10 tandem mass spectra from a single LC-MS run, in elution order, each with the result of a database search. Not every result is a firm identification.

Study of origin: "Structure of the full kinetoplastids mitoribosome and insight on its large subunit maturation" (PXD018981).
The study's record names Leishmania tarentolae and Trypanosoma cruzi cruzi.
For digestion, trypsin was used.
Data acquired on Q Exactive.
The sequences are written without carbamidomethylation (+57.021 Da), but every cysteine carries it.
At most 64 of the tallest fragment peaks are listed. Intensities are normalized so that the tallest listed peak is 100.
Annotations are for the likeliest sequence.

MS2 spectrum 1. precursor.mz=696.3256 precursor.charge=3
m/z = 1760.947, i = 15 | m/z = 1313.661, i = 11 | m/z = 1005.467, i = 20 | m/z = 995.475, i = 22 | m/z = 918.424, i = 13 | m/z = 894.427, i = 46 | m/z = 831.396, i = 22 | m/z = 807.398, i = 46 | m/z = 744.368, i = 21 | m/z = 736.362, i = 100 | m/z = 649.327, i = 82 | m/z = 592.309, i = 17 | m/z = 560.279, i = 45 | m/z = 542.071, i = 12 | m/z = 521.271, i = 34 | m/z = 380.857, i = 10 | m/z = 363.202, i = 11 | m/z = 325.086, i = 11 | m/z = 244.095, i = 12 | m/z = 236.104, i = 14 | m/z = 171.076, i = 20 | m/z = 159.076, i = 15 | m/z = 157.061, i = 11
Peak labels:
  363.20 y3 +STR
  521.27 y5 +SA
  592.31 y6 +A
  649.33 y7 +G
  736.36 y8 +S
  807.40 y9 +A
  894.43 y10 +S
  995.48 y11 +T
  560.28 b6
  744.37 b8 +PS
  831.40 b9 +S
  918.42 b10 +S
  1005.47 b11 +S
  159.08 int. AS
Matches:
- SRASASPSSSSSTSASGASASTR (99%)

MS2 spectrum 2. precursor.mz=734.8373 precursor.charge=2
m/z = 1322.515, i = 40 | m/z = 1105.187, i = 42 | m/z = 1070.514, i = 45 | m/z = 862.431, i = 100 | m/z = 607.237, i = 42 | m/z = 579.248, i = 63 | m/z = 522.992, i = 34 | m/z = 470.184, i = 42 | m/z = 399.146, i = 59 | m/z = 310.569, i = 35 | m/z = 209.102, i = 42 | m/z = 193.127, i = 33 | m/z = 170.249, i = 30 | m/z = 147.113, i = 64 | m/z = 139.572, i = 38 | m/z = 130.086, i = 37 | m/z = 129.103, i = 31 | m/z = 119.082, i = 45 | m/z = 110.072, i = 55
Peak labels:
  147.11 y1 +K
  862.43 y8
  1070.51 y10 +AH
  399.15 b3 +TCH
  470.18 b4 +A
  607.24 b5 +H
  129.10 y1-H2O
  130.09 y1-NH3
  579.25 a5
  209.10 int. HA
  110.07 imm H
Matches:
- TCHAHPTMSEAVK (90%)

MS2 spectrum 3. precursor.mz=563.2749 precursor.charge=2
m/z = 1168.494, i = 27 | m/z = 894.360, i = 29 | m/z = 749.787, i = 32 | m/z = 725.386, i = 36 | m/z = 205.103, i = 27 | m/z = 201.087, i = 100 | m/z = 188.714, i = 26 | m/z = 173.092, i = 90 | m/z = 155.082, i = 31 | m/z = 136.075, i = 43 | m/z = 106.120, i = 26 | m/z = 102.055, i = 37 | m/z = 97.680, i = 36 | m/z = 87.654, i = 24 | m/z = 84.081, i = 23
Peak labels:
  725.39 y6
  201.09 b2 +AE
  173.09 a2
  84.08 imm K-NH3
  102.06 imm E
  136.08 imm Y
Matches:
- AEAESLYQSK (60%)

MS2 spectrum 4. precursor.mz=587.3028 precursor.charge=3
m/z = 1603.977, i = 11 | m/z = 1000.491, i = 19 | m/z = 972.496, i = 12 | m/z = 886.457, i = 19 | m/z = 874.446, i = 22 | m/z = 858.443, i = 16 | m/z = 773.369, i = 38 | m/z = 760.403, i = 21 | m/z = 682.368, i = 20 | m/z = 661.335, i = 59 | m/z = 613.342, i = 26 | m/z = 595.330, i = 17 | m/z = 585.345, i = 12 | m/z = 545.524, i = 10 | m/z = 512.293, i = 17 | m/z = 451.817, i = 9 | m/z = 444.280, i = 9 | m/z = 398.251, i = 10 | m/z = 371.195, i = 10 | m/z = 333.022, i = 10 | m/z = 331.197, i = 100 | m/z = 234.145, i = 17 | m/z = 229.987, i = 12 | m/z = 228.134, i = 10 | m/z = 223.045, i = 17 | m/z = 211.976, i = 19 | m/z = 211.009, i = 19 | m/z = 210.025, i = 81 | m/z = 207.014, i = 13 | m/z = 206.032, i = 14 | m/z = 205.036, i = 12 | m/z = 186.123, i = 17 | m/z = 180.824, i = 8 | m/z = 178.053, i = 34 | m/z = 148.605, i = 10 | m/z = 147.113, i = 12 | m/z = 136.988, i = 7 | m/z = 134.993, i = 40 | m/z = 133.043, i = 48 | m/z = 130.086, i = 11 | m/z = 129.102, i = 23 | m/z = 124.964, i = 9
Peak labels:
  147.11 y1 +K
  234.15 y2 +S
  331.20 y3 +P
  444.28 y4 +I
  661.34 y6 +GC
  760.40 y7 +V
  874.45 y8 +N
  398.25 b4
  512.29 b6 +GG
  613.34 b7 +T
  773.37 b8 +C
  886.46 b9 +L
  1000.49 b10 +N
  129.10 y1-H2O
  130.09 y1-NH3
  595.33 b7-H2O
  585.35 a7
  228.13 int. LN
  133.04 imm C(cam)
Matches:
- RGALGGTCLNVGCIPSK (99%)

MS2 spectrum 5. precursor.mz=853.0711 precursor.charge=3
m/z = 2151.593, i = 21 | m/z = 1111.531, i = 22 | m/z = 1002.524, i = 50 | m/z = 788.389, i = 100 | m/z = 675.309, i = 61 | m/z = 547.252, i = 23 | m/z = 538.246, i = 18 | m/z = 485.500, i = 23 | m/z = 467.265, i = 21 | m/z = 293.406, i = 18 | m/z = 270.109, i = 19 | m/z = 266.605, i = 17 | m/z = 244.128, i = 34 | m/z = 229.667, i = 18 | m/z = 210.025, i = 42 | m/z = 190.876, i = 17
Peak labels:
  547.25 y4
  675.31 y5 +Q
  788.39 y6 +L
  1002.52 y8 +TI
  244.13 b3 +AAT
  270.11 int. PGD
Matches:
- AATPGDTRFYMGSAETILQENER (60%)

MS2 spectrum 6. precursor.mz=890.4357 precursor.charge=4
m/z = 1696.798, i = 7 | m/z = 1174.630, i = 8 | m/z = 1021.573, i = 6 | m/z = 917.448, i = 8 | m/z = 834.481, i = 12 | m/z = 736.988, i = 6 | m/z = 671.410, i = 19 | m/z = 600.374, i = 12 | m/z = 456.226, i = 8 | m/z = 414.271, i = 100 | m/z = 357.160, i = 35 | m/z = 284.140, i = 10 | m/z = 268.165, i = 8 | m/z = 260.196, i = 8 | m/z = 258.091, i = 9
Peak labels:
  260.20 y2 +LK
  414.27 y4 +PG
  600.37 y6 +SV
  671.41 y7 +A
  834.48 y8 +Y
  1174.63 y11 +GPW
  1696.80 y15
  917.45 y16 2+ +H
  258.09 b2 +CP
  357.16 b3 +V
  456.23 b4 +V
  268.17 int. PGL
  284.14 int. PW
Matches:
- CPVVFRGPNGASAGVGAQHSQCFGPWYASVPGLK (90%)

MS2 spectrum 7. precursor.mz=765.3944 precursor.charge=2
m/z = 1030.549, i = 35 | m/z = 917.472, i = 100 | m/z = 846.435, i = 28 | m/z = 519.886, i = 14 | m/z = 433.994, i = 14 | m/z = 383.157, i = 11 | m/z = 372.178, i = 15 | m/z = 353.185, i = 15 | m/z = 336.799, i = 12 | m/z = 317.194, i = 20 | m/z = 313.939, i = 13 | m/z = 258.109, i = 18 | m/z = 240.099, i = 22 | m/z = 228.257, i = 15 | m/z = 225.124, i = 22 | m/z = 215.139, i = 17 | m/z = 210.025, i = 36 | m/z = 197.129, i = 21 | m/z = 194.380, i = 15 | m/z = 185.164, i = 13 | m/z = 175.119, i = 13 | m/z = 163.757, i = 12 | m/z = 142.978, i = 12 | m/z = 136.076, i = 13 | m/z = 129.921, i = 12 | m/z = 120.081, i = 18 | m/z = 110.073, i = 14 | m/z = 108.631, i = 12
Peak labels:
  175.12 y1 +R
  317.19 y3 +AA
  846.44 y8
  917.47 y9 +A
  1030.55 y10 +I
  372.18 b3 +ELE
  225.12 b2-H2O
  215.14 a2
  240.10 int. EQ-H2O
  258.11 int. EQ
Matches:
- ELEQIASEALEAAR (90%)

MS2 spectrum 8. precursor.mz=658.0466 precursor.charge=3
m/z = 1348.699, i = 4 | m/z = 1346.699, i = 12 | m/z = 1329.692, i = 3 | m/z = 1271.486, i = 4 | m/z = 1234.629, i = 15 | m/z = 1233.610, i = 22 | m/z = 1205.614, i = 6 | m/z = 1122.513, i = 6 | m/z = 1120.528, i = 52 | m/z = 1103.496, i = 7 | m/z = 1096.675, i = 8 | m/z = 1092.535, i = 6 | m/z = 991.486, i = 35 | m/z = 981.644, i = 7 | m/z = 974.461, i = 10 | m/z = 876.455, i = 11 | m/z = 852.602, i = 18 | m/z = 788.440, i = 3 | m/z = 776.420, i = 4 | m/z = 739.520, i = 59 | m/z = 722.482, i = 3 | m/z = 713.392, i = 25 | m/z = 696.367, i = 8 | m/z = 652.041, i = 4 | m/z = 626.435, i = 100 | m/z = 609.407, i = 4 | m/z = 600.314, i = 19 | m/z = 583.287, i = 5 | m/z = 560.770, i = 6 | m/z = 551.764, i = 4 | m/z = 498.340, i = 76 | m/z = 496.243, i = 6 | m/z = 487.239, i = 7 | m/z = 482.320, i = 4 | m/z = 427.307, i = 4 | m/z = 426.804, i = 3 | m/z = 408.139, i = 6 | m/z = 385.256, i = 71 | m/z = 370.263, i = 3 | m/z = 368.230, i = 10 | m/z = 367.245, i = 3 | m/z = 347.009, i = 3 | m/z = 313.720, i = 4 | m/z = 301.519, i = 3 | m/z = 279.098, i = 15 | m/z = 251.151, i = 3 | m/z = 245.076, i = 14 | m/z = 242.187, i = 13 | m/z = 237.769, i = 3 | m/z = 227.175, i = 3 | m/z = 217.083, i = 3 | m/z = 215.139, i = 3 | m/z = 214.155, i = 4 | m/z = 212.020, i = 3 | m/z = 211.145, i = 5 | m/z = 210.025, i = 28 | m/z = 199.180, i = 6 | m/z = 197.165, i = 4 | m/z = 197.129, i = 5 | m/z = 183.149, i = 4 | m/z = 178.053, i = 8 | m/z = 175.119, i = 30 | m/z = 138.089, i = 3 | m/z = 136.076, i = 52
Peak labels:
  175.12 y1 +R
  385.26 y3 +PL
  498.34 y4 +L
  626.44 y5 +K
  313.72 y5 2+
  739.52 y6 +L
  370.26 y6 2+
  852.60 y7 +L
  426.80 y7 2+
  981.64 y8 +E
  1096.68 y9 +D
  600.31 b5
  713.39 b6 +I
  876.46 b7 +Y
  991.49 b8 +D
  496.24 b8 2+
  1120.53 b9 +E
  560.77 b9 2+
  1233.61 b10 +L
  1346.70 b11 +L
  367.25 y3-H2O
  368.23 y3-NH3
  609.41 y5-NH3
  482.32 y8-H2O 2+
  583.29 b5-NH3
  696.37 b6-NH3
  974.46 b8-NH3
  487.24 b8-H2O 2+
  1103.50 b9-NH3
  551.76 b9-H2O 2+
  214.16 a2
  1092.54 a9
  1205.61 a10
  652.04 parent-H2O 3+
  183.15 int. LP-CO
  199.18 int. LL-CO
  211.15 int. LP
  217.08 int. DE-CO
  227.18 int. LL
  242.19 int. LK
  245.08 int. DE
  279.10 int. YD
  408.14 int. YDE
  136.08 imm Y
Matches:
- QLRSDIYDELLKLPLR (99%)

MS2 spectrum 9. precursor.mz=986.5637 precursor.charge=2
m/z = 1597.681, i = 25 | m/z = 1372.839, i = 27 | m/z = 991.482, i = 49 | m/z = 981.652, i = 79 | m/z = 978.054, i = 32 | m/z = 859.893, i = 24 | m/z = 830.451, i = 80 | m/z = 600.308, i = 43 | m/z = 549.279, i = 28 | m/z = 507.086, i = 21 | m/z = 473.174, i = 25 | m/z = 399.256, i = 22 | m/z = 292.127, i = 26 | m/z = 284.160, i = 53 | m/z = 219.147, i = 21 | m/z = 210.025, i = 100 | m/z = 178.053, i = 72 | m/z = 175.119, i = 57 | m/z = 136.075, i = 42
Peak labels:
  175.12 y1 +R
  981.65 y8
  600.31 b5
  991.48 b8 +IYD
  978.05 parent-NH3 2+
  136.08 imm Y
Matches:
- QLRSDIYDELLKLPLR (60%)

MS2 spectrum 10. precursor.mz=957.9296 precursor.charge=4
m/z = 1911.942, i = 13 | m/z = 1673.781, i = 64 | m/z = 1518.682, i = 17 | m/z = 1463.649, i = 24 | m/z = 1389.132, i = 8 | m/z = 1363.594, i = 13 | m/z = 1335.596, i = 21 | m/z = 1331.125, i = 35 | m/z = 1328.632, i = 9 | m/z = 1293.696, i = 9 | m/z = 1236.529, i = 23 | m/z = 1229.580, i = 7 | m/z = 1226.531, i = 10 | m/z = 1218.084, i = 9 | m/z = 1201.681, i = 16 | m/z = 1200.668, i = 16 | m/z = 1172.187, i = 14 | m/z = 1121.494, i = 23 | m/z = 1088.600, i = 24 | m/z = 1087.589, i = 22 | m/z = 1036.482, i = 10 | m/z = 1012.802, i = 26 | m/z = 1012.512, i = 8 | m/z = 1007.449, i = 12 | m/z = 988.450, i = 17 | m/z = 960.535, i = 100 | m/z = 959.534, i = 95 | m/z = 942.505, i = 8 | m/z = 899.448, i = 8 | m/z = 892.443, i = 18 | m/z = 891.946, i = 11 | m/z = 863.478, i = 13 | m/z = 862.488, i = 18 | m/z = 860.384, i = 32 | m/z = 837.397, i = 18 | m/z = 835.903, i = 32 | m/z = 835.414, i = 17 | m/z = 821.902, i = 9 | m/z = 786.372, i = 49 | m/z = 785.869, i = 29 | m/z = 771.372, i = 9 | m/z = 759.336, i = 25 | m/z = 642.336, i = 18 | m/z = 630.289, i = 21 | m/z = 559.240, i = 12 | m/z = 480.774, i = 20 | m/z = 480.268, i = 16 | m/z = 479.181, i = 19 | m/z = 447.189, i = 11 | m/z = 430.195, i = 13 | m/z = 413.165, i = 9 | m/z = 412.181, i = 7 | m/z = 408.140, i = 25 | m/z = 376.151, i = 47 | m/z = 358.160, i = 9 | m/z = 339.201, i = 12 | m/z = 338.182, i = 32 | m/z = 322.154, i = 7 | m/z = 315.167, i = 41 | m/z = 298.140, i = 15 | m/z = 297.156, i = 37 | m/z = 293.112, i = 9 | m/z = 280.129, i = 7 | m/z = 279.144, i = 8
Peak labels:
  338.18 y2 +YR
  630.29 y4 +YE
  759.34 y5 +E
  860.38 y6 +T
  1007.45 y7 +F
  1121.49 y8 +N
  1236.53 y9 +D
  1335.60 y10 +V
  1463.65 y11 +Q
  1673.78 y13 +PI
  837.40 y13 2+
  1218.08 y19 2+
  1331.13 y21 2+ +PE
  1518.68 y24 2+ +PYD
  1012.80 y24 3+
  1036.48 y25 3+ +A
  1172.19 y28 3+ +DEY
  315.17 b3 +NSL
  430.20 b4 +D
  559.24 b5 +E
  297.16 b3-H2O
  298.14 b3-NH3
  412.18 b4-H2O
  413.17 b4-NH3
  293.11 int. EY
  339.20 int. PIQ
  358.16 int. LDE
  376.15 int. PYD
  408.14 int. DEY
  447.19 int. APYD
  479.18 int. DEYA
Matches:
- NSLDEYAPYDPEKDSFFHPIQVDNFTEYEYR (99%)